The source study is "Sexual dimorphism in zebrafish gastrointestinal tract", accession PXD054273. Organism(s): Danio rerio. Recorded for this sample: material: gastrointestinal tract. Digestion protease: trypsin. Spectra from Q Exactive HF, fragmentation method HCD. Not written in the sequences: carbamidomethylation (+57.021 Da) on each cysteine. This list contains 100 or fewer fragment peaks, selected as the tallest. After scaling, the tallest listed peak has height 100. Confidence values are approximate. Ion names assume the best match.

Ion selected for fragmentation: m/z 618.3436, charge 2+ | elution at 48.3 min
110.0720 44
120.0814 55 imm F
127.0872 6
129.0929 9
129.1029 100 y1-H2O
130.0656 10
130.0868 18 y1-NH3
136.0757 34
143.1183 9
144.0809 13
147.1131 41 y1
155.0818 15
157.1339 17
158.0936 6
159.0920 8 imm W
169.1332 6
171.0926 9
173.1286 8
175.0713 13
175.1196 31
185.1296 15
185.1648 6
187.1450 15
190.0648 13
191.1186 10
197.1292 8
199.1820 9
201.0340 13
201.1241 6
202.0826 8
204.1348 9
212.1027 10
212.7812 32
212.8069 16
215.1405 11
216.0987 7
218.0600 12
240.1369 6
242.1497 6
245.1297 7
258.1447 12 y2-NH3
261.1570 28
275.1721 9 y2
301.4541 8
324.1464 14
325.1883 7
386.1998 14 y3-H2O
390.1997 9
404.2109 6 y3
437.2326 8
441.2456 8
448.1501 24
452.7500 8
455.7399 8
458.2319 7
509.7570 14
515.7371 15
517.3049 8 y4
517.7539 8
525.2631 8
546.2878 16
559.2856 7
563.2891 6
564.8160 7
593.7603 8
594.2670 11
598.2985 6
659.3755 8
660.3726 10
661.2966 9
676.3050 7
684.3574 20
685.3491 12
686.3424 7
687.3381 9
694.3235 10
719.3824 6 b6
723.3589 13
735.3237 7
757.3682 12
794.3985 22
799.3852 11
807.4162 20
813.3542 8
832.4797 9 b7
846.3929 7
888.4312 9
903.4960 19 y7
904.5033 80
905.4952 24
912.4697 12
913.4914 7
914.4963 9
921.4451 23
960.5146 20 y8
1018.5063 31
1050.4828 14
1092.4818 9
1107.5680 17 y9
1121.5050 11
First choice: KFGSWLIEQK 0.99
PTMs: none
Elemental formula: C59H90N14O15
Calculated mass: 1234.6710 Da
Precursor mass error: +1.3 ppm
Bonds covered: 7 of 9
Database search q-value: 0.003
Protein: ABC-type xenobiotic transporter (abcb4, E7F1E3)
Specificity: one end was not made by the enzyme
Order not fixed by the main ion series: S4-L6